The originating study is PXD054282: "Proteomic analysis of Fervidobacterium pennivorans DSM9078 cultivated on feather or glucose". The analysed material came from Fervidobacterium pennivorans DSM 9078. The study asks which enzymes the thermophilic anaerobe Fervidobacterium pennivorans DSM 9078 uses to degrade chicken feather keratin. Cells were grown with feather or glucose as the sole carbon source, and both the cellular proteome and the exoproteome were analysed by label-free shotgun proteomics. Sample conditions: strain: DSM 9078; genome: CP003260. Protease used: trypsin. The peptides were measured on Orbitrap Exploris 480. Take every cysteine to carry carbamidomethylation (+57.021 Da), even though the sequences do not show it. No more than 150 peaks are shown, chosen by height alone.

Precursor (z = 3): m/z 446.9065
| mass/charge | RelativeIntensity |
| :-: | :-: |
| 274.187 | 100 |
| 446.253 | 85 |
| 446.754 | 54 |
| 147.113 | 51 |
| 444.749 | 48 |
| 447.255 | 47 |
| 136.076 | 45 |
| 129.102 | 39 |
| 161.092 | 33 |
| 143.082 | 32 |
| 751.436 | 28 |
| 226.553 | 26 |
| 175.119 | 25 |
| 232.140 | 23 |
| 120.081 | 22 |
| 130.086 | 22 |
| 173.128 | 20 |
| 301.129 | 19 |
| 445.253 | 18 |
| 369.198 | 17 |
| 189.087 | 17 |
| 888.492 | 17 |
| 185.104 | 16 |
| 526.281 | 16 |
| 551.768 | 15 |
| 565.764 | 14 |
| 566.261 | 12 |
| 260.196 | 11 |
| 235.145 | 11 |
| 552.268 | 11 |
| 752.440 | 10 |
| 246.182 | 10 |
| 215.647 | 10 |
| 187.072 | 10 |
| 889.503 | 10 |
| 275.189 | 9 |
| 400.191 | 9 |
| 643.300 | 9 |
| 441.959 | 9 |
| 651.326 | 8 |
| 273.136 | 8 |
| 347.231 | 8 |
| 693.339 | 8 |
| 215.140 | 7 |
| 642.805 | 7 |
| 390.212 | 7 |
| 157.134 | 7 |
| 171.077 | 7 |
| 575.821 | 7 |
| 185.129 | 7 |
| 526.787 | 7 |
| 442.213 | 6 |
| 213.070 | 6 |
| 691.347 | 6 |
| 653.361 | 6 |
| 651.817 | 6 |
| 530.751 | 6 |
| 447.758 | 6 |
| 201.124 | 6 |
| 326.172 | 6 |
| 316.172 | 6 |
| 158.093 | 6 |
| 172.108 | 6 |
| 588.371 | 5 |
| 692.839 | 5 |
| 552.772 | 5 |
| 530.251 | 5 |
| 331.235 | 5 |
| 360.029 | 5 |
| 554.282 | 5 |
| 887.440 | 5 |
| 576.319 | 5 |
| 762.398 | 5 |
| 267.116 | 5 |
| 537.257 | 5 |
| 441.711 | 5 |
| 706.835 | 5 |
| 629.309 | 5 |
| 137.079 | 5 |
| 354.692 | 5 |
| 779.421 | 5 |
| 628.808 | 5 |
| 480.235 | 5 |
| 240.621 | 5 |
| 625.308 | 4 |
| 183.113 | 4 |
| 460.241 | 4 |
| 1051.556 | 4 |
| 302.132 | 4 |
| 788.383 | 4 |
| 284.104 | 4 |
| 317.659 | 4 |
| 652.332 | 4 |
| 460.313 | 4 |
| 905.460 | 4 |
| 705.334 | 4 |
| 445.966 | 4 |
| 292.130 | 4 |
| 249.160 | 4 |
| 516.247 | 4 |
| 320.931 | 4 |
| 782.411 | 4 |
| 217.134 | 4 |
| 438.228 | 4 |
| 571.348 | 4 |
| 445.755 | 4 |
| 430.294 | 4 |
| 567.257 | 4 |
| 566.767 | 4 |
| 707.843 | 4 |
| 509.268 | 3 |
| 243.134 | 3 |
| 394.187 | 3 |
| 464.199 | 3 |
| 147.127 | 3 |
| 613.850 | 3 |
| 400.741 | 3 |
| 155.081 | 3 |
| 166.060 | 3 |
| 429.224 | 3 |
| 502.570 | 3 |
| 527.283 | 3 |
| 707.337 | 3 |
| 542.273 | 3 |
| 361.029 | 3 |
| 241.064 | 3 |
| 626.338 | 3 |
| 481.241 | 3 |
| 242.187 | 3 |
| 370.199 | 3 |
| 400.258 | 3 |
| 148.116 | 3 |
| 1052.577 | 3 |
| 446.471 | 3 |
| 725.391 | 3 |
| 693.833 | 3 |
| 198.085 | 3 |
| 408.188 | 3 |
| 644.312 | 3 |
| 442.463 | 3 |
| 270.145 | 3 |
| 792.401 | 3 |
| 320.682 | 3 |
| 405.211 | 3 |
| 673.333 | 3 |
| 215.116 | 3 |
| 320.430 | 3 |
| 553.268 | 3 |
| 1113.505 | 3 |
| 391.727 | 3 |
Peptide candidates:
#1 STVYHYQLTVK: confident
Modifications: none
Molecular formula: C62H95N15O18
Theoretical neutral mass: 1337.6980 Da
Error: -0.2 ppm
Explained intensity: 29%
Bonds covered: 10 of 10
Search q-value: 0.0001
Source protein: 2-oxoacid:ferredoxin oxidoreductase, beta subunit (Ferpe_1137, H9UCJ5)
Precursor neutral mass: 1337.698 Da
Annotated peaks:
y1: 147.113
y2: 246.182
y3: 347.231
y4: 460.313
y5: 588.371
y6: 751.436
y7: 888.492
y7²⁺: 444.749
y8: 1051.556
y8²⁺: 526.281
y9²⁺: 575.821
y10²⁺: 626.338
b2: 189.087
y1-H2O: 129.102
y1-NH3: 130.086
y5-NH3: 571.348
b2-H2O: 171.077
b3-H2O: 270.145
a2: 161.092
internal YQL: 405.211
internal HYQL: 542.273
imm. Y: 136.076
imm. Y iso1: 137.079
y1 iso1: 148.116
y7²⁺ iso1: 445.253
y7²⁺ iso2: 445.755
y9²⁺ iso1: 576.319
y6 iso1: 752.440
y7 iso1: 889.503